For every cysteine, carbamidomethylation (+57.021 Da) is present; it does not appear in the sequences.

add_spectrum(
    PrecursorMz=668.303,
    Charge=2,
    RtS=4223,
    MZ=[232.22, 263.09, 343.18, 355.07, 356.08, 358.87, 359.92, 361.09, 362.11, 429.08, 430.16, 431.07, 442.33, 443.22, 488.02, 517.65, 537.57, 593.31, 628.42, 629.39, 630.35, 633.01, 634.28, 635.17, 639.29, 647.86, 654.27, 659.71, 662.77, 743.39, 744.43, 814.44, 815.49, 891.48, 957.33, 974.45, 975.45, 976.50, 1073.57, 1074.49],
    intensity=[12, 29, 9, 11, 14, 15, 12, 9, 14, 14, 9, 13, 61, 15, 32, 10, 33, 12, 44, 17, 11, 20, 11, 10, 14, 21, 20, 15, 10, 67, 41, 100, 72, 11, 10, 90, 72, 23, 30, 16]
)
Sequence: FDVCADGEPLGR (very high, 99%)
Modified residues: only the fixed ones
Share of listed intensity explained: 58%
Organism: Homo sapiens
Termini: one end was not made by the enzyme
Residues the ladder does not order: F1-D2, G7-E8, P9-L10, G11-R12
Fragment ions:
y2+	232.22
y4+	442.33
y6+	628.42
y7+	743.39
y8+	814.44
y9+	974.45
y9++	488.02
y10+	1073.57
y10++	537.57
b2+	263.09
b3+	362.11
b5+	593.31
y4+ isotope	443.22
y6+ isotope	629.39
y7+ isotope	744.43
y10+ isotope	1074.49

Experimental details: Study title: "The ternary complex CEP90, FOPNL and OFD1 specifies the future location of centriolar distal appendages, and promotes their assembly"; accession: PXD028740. The sample was prepared from Homo sapiens. Recorded for this sample: strain: HEK293 Flp-In T-REx; material: centrosome-nucleus complexes; extract: streptavidin pull-down (BioID). Proteolytic enzyme: trypsin. Acquisition details: instrument Orbitrap Fusion, fragmentation CID. Fragments were measured at unit resolution, so match them within 0.5 m/z.